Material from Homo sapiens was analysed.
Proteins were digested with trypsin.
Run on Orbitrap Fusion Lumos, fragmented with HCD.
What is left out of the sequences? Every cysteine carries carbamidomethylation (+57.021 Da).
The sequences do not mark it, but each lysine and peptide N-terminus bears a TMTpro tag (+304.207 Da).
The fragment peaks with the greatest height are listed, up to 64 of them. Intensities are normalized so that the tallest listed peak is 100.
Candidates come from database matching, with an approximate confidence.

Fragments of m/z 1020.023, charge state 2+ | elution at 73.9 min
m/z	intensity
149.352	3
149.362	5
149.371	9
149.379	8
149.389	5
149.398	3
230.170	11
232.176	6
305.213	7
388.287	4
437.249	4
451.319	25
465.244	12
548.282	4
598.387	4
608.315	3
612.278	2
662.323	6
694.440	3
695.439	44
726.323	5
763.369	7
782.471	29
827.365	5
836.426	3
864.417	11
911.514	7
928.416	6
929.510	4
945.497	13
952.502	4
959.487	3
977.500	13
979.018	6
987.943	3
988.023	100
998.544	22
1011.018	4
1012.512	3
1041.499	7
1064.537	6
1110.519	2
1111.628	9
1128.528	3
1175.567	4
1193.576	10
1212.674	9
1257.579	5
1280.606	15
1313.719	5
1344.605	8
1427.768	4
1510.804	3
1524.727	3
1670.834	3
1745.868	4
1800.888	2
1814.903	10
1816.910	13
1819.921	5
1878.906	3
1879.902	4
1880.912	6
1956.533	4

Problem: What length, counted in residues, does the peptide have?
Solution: Peptide length = 12 residues.

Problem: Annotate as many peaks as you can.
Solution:
988.02  parent-CH4SO++
695.44  y3
782.47  y4
451.32  y1
998.54  y6
1280.61  b9-CH4SO
977.50  b6-CH4SO
465.24  b1
864.42  b5-CH4SO
1193.58  b8-CH4SO
1111.63  y7
1212.67  y8
1344.61  b9
763.37  b4-CH4SO
1041.50  b6
305.21  cleaved tag
911.51  y5
662.32  b3-CH4SO
928.42  b5
1064.54  b7-CH4SO
827.37  b4
1313.72  y9
1257.58  b8
726.32  b3
1427.77  y10
548.28  b2-CH4SO
598.39  y2
1011.02  parent-H2O++
437.25  a1
1128.53  b7
1524.73  b11-CH4SO
1510.80  y11-CH4SO
612.28  b2
1110.52  b7-H2O

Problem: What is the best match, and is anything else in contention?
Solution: CM[Oxidation]NTTLSESPFK (99%)

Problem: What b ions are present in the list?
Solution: b1, b2, b3, b4, b5, b6, b7, b8 and b9.

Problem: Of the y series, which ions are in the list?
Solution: y1, y2, y3, y4, y5, y6, y7, y8, y9 and y10.